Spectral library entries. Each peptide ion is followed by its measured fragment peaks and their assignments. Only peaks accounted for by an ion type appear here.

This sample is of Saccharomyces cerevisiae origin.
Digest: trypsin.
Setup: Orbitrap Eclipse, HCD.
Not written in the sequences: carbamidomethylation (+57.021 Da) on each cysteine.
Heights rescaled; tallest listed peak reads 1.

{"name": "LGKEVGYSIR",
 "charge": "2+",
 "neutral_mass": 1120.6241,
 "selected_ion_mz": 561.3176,
 "mz_values": [171.114,175.119,375.233,521.264,538.293,595.320,694.387,823.427],
 "intensity_values": [0.147,0.126,0.201,0.533,0.295,1.000,0.674,0.425],
 "label": ["b2+","y1+","y3+","y4-NH3+","y4+","y5+","y6+","y7+"]}
Assignment confidence: 99%

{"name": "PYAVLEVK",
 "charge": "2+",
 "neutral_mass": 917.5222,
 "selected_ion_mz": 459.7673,
 "mz_values": [233.127,235.107,243.134,246.180,261.121,332.160,342.200,375.223,413.236,431.227,488.306,658.411,673.352,821.475],
 "intensity_values": [1.000,0.108,0.202,0.412,0.153,0.248,0.240,0.188,0.211,0.257,0.151,0.921,0.125,0.732],
 "label": ["a2+","int. YA","int. LE","y2+","b2+","b3+","int. VLE","y3+","int. AVLE","b4+","y4+","y6+","b6+","y7+"]}
Assignment confidence: 99%

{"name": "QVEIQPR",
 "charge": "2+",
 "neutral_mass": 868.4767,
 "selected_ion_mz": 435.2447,
 "mz_values": [158.091,175.118,200.139,210.123,211.107,242.150,255.144,257.160,272.171,339.164,340.150,382.217,383.202,400.230,426.239,513.313,624.347,642.356,741.419],
 "intensity_values": [0.042,0.223,0.248,0.124,0.081,0.056,0.180,0.046,0.520,0.075,0.056,0.053,0.094,0.339,0.646,0.412,0.184,1.000,0.131],
 "label": ["y1-NH3+","y1+","a2+","b2-H2O+","b2-NH3+","int. IQ","y2-NH3+","y4++","y2+","b3-H2O+","b3-NH3+","y3-H2O+","y3-NH3+","y3+","precursor-H2O++","y4+","y5-H2O+","y5+","y6+"]}
Assignment confidence: 99%